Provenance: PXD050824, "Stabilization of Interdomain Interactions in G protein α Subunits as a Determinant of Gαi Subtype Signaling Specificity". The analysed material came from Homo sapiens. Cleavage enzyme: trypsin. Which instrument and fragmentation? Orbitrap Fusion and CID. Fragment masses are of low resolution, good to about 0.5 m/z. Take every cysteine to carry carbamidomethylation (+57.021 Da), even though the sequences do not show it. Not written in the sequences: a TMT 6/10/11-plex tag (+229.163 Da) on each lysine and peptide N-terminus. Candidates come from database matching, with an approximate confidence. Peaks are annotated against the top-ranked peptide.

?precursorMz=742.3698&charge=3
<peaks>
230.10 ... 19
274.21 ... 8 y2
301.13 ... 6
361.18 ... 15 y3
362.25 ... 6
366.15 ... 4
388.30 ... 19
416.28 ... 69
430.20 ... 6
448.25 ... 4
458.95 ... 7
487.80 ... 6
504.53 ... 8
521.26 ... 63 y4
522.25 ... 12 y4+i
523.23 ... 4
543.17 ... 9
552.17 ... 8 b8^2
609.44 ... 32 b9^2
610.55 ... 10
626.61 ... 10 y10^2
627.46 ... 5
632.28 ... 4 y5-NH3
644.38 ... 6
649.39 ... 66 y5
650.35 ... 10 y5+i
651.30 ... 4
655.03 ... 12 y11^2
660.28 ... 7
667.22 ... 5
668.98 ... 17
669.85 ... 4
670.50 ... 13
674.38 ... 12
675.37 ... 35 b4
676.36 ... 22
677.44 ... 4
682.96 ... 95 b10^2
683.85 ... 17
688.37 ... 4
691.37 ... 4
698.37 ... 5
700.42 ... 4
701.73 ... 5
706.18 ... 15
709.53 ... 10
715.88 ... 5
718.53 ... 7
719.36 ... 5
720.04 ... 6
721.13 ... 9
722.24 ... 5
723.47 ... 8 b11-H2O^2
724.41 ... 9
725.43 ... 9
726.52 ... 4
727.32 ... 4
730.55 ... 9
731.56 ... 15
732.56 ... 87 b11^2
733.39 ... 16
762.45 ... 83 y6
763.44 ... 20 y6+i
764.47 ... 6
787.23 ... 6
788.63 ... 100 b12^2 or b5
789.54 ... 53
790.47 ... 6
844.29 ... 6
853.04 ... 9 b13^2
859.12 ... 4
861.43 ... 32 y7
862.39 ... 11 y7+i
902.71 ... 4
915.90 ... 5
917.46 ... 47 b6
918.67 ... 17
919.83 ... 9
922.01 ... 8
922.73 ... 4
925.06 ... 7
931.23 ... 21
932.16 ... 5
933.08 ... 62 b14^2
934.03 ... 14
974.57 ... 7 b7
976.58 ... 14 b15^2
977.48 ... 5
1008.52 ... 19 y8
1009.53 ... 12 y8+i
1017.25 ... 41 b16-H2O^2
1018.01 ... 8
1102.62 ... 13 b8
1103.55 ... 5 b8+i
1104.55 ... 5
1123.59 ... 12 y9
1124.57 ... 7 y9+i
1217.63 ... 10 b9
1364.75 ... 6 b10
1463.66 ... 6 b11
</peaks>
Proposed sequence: DCAVIEGQDFVLQCSVR (near certain, 99%)
Elemental formula: C91[13C]4H154N25[15N]O31S2
Precursor mass error: +2.5 ppm
Bond coverage: 11 of 16
From protein: Myosin light chain kinase, smooth muscle (MYLK, Q15746)
Neutral mass: 2224.088 Da
Residues whose order the peaks leave open: D1-V4, I5-E6, V16-R17